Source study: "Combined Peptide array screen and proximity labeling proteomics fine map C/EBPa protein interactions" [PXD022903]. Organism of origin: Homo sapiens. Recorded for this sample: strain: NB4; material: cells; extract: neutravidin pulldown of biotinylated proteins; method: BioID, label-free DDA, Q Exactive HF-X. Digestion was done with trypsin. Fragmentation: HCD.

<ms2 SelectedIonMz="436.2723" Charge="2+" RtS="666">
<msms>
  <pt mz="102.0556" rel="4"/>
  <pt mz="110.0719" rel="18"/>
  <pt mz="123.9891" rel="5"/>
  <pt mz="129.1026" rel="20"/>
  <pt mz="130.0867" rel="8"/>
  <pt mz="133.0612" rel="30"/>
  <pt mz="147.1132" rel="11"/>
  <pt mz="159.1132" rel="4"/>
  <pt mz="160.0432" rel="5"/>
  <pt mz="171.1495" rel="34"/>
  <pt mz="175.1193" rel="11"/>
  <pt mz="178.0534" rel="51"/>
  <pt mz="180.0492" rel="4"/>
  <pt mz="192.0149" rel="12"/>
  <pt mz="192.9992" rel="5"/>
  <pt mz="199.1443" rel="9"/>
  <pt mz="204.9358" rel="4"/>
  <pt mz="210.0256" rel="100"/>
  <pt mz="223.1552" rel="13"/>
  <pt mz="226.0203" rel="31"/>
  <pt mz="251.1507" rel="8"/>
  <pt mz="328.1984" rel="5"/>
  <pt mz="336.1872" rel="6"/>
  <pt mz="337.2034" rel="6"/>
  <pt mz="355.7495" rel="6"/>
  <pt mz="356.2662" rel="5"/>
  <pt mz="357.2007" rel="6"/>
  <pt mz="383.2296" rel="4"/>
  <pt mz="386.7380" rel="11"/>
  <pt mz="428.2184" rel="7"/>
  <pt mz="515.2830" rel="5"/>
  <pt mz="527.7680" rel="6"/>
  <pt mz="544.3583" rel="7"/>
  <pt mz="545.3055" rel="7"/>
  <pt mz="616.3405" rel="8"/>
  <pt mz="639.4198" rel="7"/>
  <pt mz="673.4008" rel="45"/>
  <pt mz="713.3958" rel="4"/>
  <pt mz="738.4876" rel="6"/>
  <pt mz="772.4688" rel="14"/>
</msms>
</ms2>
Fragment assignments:
y1 +K: 147.1132
y4 +QLR: 544.3583
y5 +E: 673.4008
y5^2: 337.2034
y6 +V: 772.4688
y6^2: 386.7380
b2 +VV: 199.1443
y1-H2O: 129.1026
y1-NH3: 130.0867
y5-H2O^2: 328.1984
a2: 171.1495
immonium E: 102.0556
Leading candidate: VVEQLRK (good, 95%)
Modifications: none
Calculated monoisotopic mass: 870.5287 Da
Mass error: +1.5 ppm
Share of listed intensity explained: 32%
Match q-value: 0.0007
Measured neutral mass: 870.530 Da